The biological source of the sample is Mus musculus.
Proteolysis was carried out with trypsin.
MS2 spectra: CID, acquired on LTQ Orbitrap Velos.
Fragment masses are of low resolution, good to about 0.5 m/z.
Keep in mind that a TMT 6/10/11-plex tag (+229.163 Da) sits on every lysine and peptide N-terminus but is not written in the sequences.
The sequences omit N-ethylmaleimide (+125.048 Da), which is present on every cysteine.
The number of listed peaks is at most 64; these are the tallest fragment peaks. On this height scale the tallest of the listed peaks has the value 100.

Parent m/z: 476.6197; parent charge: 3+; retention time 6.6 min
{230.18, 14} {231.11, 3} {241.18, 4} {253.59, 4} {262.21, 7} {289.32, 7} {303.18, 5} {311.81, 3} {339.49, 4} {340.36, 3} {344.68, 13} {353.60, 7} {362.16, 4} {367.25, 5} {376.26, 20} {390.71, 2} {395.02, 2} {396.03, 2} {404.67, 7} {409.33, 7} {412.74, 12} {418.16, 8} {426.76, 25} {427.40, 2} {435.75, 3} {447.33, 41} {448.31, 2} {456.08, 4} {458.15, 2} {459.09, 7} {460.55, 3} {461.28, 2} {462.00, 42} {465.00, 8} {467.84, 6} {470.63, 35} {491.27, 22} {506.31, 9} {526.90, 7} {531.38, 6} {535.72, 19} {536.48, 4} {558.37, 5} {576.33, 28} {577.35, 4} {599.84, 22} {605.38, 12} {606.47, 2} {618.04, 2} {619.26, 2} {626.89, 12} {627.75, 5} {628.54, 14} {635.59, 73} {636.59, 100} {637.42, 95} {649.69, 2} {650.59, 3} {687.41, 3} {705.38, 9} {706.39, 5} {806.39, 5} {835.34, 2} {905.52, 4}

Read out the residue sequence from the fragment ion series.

Precursor: m/z 476.6197; charge: 3+; neutral mass: 1426.837 Da.

Reading from the C-terminal end, the y series starts at water plus a proton (19.018):
y1 376.26: +357.24 = K(+229.16)
y2 447.33: +71.07 = A
y3 576.33: +129.00 = E
y4 705.38: +129.05 = E
y5 806.39: +101.01 = T
y6 905.52: +99.13 = V
Whole peptide (MH+) minus the last y ion: 522.32 = a gap (could be H + R, after taking off the terminal +229.16, in either order)

Partial sequence: [522.32]VTEEAK.

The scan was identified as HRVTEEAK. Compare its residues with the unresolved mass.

522.32: (tmt)-HR, 522.323 by calculation
The whole peptide comes to 1426.830 Da, against 1426.837 measured.

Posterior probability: 0.99
Explained peaks:
* 376.26 = y1
* 447.33 = y2
* 576.33 = y3
* 705.38 = y4
* 806.39 = y5
* 905.52 = y6
* 531.38 = y7^2+
* 367.25 = b1
* 426.76 = b5^2+
* 491.27 = b6^2+
* 526.90 = b7^2+
* 558.37 = y3-H2O
* 506.31 = b2-NH3
* 605.38 = b3-NH3
* 344.68 = y4-NH3^2+ or y4-H2O^2+
* 418.16 = b5-H2O^2+ or b5-NH3^2+
* 470.63 = precursor-H2O^3+
* 448.31 = y2 isotope
* 577.35 = y3 isotope
* 606.47 = b3-NH3 isotope
* 706.39 = y4 isotope